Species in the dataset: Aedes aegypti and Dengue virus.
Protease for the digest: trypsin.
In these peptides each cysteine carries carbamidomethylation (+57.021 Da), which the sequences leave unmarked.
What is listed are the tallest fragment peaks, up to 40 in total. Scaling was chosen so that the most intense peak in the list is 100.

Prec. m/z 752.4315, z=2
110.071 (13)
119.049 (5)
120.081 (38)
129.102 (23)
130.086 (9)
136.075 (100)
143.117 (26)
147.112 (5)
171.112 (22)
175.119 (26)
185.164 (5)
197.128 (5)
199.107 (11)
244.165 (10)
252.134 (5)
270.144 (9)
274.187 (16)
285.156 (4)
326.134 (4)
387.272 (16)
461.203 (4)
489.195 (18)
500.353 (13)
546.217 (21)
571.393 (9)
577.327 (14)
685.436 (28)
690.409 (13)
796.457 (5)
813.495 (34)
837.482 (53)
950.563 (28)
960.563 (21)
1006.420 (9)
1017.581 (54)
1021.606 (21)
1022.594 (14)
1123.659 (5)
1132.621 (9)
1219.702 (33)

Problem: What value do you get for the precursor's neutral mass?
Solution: 1502.848 Da, found by subtracting 1.00728 from the m/z and multiplying the difference by 2.

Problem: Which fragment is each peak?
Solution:
imm F 120.081
a(2) 143.117
b(2) 171.112
y(1) 175.119
int PTA-H2O 252.134
int PTA 270.144
b(3) 285.156
y(5) 577.327
y(6) 690.409
y(7) 837.482
y(8) 950.563
y(9) 1021.606
y(11) 1219.702

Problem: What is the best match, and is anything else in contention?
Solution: GLNPTAIFLTTLSR
Match probability: 99%
Also possible: none in contention